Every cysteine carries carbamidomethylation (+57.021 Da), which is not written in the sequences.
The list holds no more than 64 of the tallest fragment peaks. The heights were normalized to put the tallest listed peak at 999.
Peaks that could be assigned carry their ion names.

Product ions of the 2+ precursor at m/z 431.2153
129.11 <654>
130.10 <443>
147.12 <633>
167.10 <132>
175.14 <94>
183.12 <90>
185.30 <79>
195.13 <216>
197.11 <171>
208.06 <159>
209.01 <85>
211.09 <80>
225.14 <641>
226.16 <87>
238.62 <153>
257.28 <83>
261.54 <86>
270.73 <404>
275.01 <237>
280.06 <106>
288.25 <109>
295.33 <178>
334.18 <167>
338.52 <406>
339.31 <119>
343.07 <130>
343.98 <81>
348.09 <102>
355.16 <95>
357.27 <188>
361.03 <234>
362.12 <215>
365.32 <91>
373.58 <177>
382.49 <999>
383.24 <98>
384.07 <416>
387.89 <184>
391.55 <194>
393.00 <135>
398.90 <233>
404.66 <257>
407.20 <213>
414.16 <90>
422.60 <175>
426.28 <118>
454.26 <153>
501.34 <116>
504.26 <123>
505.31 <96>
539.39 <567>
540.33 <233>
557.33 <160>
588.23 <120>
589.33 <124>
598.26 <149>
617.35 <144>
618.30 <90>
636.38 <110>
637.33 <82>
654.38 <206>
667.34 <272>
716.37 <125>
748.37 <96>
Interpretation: unassigned
Measured neutral mass: 860.416 Da

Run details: This one is from Homo sapiens. Conditions of this sample: material: fresh frozen brain tissue; clinical group: normal brain. The instrument used was Orbitrap Fusion Lumos. The fragment scans are low resolution (about ±0.5 m/z).